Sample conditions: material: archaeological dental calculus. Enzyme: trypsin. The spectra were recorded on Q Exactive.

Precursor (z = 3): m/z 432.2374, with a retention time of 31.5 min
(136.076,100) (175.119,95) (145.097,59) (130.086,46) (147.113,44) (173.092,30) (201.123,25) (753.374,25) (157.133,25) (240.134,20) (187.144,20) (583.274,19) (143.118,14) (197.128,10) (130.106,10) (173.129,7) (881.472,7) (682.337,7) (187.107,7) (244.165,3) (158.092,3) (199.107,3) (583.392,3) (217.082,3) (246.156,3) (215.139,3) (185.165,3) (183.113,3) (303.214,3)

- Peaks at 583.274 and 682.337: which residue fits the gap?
  Gap of 99.063 observed, consistent with residue mass 99.068 for valine (V).

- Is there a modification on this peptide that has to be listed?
  No reportable modification.

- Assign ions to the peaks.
  130.09: y1-NH3
136.08: imm Y
145.10: a2
147.11: y1
173.09: b2
187.11: VS internal
217.08: SE internal
583.27: y5
682.34: y6
753.37: y7
881.47: y8

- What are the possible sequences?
  1) TAIQKAVSEGYK (0.99)

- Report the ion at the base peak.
  The ion observed at m/z 136.076 is imm Y. It represents the immonium ion of tyrosine.

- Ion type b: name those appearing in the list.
  b2.

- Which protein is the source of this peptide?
  Cytidine deaminase (CDA, P32320), residues 69 to 80.